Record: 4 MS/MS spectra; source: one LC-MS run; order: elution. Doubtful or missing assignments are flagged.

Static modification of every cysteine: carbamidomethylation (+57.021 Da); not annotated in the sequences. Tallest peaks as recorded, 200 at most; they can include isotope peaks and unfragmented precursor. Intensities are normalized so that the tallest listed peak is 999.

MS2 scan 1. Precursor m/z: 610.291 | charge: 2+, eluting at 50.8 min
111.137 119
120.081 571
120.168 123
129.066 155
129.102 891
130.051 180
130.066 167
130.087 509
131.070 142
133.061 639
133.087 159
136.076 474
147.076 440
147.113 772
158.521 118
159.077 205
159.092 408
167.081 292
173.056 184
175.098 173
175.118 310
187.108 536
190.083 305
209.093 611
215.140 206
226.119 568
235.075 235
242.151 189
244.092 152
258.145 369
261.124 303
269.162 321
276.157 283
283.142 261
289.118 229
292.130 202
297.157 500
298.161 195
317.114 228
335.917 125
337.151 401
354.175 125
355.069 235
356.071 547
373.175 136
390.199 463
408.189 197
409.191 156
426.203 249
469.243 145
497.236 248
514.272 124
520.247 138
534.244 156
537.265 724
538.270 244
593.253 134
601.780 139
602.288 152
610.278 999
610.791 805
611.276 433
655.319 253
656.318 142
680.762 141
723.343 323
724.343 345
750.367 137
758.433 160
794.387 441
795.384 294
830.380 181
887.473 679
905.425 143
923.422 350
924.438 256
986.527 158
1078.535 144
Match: KD(-h2o)AEAWFNEK
Assignment confidence: 80%
Measured neutral mass: 1218.567 Da
Peak assignments:
147.113	y1
276.157	y2
390.199	y3
537.265	y4
723.343	y5
794.387	y6
923.422	y7
226.119	b2
297.157	b3
426.203	b4
497.236	b5
830.380	b7
129.102	y1-H2O
130.087	y1-NH3
258.145	y2-H2O
373.175	y3-NH3
520.247	y4-NH3
905.425	y7-H2O
209.093	b2-NH3
408.189	b4-H2O
269.162	a3
469.243	a5
601.780	prec-NH3^2
244.092	internal-NE
120.081	imm. F
159.092	imm. W
298.161	b3 isotope
538.270	y4 isotope
795.384	y6 isotope

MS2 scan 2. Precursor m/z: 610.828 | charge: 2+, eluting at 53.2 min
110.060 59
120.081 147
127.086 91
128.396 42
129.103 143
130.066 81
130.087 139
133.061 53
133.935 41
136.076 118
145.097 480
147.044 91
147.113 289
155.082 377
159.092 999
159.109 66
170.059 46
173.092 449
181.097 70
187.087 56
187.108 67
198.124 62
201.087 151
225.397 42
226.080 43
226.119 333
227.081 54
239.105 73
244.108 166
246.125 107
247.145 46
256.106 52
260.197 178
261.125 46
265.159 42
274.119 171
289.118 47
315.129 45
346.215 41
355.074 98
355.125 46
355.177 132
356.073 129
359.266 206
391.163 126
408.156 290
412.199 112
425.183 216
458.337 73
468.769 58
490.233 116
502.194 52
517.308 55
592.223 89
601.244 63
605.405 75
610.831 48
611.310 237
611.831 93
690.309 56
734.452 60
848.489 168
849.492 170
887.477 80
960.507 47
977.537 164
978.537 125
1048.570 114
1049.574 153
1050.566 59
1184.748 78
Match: unidentified
Measured neutral mass: 1219.641 Da

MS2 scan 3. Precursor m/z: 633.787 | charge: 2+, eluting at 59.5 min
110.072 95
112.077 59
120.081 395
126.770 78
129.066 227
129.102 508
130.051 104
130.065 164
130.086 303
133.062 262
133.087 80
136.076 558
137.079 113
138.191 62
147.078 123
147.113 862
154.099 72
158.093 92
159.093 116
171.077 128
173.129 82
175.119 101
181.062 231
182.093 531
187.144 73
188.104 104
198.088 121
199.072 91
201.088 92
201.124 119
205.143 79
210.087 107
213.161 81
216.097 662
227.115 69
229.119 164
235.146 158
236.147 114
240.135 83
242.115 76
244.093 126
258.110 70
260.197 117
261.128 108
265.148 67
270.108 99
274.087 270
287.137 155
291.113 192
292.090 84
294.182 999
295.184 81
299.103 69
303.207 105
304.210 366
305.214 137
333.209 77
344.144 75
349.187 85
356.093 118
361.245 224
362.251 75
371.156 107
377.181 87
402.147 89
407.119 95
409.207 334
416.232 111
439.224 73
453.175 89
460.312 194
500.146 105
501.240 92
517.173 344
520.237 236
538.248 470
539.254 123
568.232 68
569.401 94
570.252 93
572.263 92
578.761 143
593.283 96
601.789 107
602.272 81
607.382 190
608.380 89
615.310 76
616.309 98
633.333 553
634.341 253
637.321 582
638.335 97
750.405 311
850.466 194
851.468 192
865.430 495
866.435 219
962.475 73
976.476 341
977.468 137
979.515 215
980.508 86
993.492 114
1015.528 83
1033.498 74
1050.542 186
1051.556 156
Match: (fo)-NMQDLVEDFK
Assignment confidence: 90%
PTMs: formylation on the N-terminus | Bonds covered: 8 of 9 | Protein match: Keratin, type II cytoskeletal 5 (KRT5, P13647) | Measured neutral mass: 1265.559 Da
Peak assignments:
147.113	y1
294.182	y2
409.207	y3
538.248	y4
637.321	y5
750.405	y6
865.430	y7
993.492	y8
274.087	b2
402.147	b3
517.173	b4
129.102	y1-H2O
130.086	y1-NH3
520.237	y4-H2O
976.476	y8-NH3
500.146	b4-NH3
344.144	internal-VED
120.081	imm. F
295.184	y2 isotope
539.254	y4 isotope
866.435	y7 isotope

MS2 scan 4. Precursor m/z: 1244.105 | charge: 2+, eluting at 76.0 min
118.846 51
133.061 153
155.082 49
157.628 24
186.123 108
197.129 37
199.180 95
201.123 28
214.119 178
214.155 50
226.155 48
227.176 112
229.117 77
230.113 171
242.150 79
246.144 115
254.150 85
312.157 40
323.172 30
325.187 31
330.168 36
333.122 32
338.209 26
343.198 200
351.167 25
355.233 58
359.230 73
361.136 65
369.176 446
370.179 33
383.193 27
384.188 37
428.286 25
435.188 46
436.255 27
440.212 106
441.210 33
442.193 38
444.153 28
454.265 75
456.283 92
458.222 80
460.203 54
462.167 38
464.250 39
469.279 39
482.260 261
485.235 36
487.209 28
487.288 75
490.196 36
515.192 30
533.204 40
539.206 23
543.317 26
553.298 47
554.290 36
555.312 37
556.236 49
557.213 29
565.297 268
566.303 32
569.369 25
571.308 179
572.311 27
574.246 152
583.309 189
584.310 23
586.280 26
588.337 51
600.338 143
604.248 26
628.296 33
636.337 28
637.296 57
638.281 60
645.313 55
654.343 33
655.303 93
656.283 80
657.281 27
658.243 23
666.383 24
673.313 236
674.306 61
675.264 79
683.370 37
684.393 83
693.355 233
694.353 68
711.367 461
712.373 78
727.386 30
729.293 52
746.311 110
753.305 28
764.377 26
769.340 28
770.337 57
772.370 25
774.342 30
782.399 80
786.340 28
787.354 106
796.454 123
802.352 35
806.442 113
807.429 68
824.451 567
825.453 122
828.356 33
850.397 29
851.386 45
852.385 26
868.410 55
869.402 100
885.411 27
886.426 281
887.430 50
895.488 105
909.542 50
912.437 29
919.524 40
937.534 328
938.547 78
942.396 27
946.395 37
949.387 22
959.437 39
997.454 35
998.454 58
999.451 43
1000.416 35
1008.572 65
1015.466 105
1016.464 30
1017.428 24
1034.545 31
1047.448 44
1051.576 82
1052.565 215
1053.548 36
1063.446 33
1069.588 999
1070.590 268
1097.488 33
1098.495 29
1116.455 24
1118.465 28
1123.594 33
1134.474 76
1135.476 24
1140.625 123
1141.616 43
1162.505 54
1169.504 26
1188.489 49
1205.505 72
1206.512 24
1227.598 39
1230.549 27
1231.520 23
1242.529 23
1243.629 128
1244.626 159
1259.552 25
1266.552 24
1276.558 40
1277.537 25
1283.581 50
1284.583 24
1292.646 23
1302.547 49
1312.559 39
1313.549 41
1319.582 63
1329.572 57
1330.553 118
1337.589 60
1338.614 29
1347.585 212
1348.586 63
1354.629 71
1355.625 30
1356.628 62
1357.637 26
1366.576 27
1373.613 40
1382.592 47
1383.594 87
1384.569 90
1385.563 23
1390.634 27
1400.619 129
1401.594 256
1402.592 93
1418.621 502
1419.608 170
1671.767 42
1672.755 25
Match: NVSTGDVNVEM(ox)NAAPGVDLTQLLN
Assignment confidence: 99%
PTMs: oxidation on M11 | Bonds covered: 16 of 23 | Protein match: Keratin, type I cytoskeletal 10 (KRT10, P13645) | Measured neutral mass: 2486.195 Da
Peak assignments:
133.061	y1
246.144	y2
359.230	y3
487.288	y4
588.337	y5
1069.588	y10
1140.625	y11
214.119	b2
574.246	b6
673.313	b7
787.354	b8
886.426	b9
1015.466	b10
1162.505	b11
1276.558	b12
1347.585	b13
1418.621	b14
1671.767	b17
229.117	y2-NH3
469.279	y4-H2O
571.308	y5-NH3
684.393	y6-NH3
1051.576	y10-H2O
1052.565	y10-NH3
1123.594	y11-NH3
384.188	b4-H2O
441.210	b5-H2O
442.193	b5-NH3
556.236	b6-H2O
655.303	b7-H2O
656.283	b7-NH3
769.340	b8-H2O
770.337	b8-NH3
868.410	b9-H2O
869.402	b9-NH3
997.454	b10-H2O
1283.581	b13-CH4SO
1329.572	b13-H2O
1330.553	b13-NH3
1354.629	b14-CH4SO
1400.619	b14-H2O
1401.594	b14-NH3
186.123	a2
1319.582	a13
1390.634	a14
155.082	internal-PG
199.180	internal-LL-CO
214.155	internal-QL-CO
227.176	internal-LL
230.113	internal-TQ
242.150	internal-QL
254.150	internal-PGV
312.157	internal-DLT-H2O
325.187	internal-APGV
330.168	internal-DLT
333.122	internal-M(ox)NA
343.198	internal-LTQ
355.233	internal-QLL
361.136	internal-STGD
369.176	internal-PGVD
456.283	internal-LTQL
458.222	internal-DLTQ
462.167	internal-EM(ox)NA
482.260	internal-PGVDL
490.196	internal-NVEM(ox)
583.309	internal-PGVDLT
370.179	internal-PGVD isotope
572.311	y5-NH3 isotope
584.310	internal-PGVDLT isotope
657.281	b7-NH3 isotope
887.430	b9 isotope
1016.464	b10 isotope
1070.590	y10 isotope
1284.583	b13-CH4SO isotope
1348.586	b13 isotope
1355.625	b14-CH4SO isotope
1402.592	b14-NH3 isotope

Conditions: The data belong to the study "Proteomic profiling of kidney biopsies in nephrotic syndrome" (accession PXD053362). Derived from Homo sapiens. Conditions of this sample: material: laser-microdissected kidney biopsy tissue (FFPE); clinical group: idiopathic nephrotic syndrome. Peptides were produced with trypsin as the protease. MS2 spectra: HCD, acquired on Orbitrap Exploris 480.